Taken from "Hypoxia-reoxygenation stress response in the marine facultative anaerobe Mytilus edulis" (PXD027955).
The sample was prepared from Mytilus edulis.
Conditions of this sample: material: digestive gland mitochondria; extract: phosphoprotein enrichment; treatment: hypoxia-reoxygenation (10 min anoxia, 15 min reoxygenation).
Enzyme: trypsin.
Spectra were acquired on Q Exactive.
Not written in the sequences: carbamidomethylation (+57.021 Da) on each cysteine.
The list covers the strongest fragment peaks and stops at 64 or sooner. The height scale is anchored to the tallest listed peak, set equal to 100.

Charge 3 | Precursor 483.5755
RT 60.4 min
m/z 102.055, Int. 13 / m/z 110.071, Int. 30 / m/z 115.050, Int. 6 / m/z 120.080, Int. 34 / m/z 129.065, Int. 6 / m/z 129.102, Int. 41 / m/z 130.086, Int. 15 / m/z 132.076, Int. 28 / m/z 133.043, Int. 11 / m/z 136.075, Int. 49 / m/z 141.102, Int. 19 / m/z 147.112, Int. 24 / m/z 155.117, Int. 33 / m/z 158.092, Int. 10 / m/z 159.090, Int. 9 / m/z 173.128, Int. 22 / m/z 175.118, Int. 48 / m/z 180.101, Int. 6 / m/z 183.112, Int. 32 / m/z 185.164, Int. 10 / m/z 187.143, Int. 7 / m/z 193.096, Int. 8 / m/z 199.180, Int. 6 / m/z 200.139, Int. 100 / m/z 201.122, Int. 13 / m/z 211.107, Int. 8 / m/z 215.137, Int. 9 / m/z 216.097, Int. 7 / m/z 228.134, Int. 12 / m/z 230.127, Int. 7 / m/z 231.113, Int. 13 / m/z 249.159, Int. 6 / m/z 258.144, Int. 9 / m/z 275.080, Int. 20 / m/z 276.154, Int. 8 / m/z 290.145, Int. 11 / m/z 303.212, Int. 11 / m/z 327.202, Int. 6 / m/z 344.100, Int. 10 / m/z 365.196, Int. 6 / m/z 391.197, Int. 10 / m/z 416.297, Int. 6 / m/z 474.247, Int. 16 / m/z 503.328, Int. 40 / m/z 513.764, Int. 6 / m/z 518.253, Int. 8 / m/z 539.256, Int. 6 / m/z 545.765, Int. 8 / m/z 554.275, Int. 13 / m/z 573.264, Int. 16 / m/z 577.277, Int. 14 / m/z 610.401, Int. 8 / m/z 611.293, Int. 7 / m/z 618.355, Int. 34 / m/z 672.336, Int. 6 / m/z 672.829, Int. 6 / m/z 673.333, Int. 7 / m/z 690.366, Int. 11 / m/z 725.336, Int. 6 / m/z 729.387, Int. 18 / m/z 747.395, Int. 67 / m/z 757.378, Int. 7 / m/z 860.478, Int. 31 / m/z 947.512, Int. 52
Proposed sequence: NINCSIEDSLKR [99%]
Modified residues: only the fixed ones; Chemical formula: C58H101N19O22S; Theoretical neutral mass: 1447.7089 Da; Precursor mass error: -2.9 ppm; Explained intensity: 52%; Backbone bonds with an ion: 10 of 11; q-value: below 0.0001; From protein: hydroxymethylglutaryl-CoA lyase (MEDL_30552, A0A8S3SFH5); Location: 137-148; Organism: Mytilus edulis; Order taken from the database: N1-I2
Identified fragments:
- 102.055: imm. E
- 133.043: imm. C(cam)
- 158.092: y1-NH3
- 173.128: int(SI-CO)
- 175.118: y1
- 183.112: int(SI-H2O)
- 200.139: a2
- 201.122: int(SI)
- 211.107: b2-NH3
- 228.134: b2
- 275.080: int(NC)
- 303.212: y2
- 365.196: y6-H2O++
- 416.297: y3
- 503.328: y4
- 545.765: y9-NH3++
- 554.275: y9++
- 611.293: y10++
- 618.355: y5
- 729.387: y6-H2O
- 747.395: y6
- 860.478: y7
- 947.512: y8